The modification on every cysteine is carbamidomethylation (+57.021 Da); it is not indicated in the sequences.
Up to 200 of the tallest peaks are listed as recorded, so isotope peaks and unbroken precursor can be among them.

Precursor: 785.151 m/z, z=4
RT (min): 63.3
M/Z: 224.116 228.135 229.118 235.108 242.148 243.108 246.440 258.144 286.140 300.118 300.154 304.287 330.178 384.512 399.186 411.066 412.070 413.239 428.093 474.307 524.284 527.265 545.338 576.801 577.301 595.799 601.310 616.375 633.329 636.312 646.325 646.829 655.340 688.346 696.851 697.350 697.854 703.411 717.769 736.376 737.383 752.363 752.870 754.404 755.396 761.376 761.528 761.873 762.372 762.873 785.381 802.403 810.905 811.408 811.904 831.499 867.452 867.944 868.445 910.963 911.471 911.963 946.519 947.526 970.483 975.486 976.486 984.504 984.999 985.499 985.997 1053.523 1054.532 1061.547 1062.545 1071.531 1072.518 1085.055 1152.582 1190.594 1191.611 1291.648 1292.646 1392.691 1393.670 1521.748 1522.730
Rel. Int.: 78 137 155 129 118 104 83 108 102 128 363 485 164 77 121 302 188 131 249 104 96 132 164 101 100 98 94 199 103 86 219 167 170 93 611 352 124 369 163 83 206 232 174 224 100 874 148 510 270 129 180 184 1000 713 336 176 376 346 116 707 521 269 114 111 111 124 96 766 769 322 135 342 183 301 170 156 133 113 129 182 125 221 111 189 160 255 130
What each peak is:
y4 474.31
y5 545.34
y6 616.38
y7 703.41
y8 831.50
y9 946.52
y10 1061.55
y11 1190.59
y11 2+ 595.80
y12 1291.65
y12 2+ 646.33
y13 1392.69
y13 2+ 696.85
y14 1521.75
y14 2+ 761.38
y15 2+ 810.91
y16 2+ 867.45
y17 2+ 910.96
y18 2+ 984.50
b3 300.15
b4 413.24
b6 655.34
b7 754.40
b9 970.48
b10 1071.53
y13-NH3 2+ 688.35
y14-H2O 2+ 752.36
y15-NH3 2+ 802.40
y18-H2O 2+ 975.49
b7-NH3 737.38
b10-H2O 1053.52
b11-H2O 1152.58
internal LN 228.14
internal DL 229.12
internal FS 235.11
internal NQ 243.11
y12 2+ isotope 646.83
y13 2+ isotope 697.35
y13 2+ 2nd isotope 697.85
y14-H2O 2+ isotope 752.87
y14 2+ isotope 761.87
y14 2+ 2nd isotope 762.37
y14 2+ 3rd isotope 762.87
y15 2+ isotope 811.41
y15 2+ 2nd isotope 811.90
y17 2+ isotope 911.47
y9 isotope 947.53
y18 2+ isotope 985.00
y18 2+ 2nd isotope 985.50
y18 2+ 3rd isotope 986.00
b10-H2O isotope 1054.53
y10 isotope 1062.55
y12 isotope 1292.65
Proposed sequence: ADLLNQVSETVFSLVETTEDDKSAASIVR - high, 99%
Modifications: none | Chemical formula: C134H221N35O51 | Calculated monoisotopic mass: 3136.5776 Da | Intensity explained: 75% | Source protein: Microneme protein MIC11 (TGGT1_204530, A0A125YJF7) | Taxon: Toxoplasma gondii | Order taken from the database: A1-L3, N5-Q6, S8-E9, S26-R29

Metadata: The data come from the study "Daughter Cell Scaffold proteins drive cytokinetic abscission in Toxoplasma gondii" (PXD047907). Sample organism: Toxoplasma gondii GT1. Sample details: material: tachyzoites. Enzyme used for proteolysis: trypsin. Run on Q Exactive.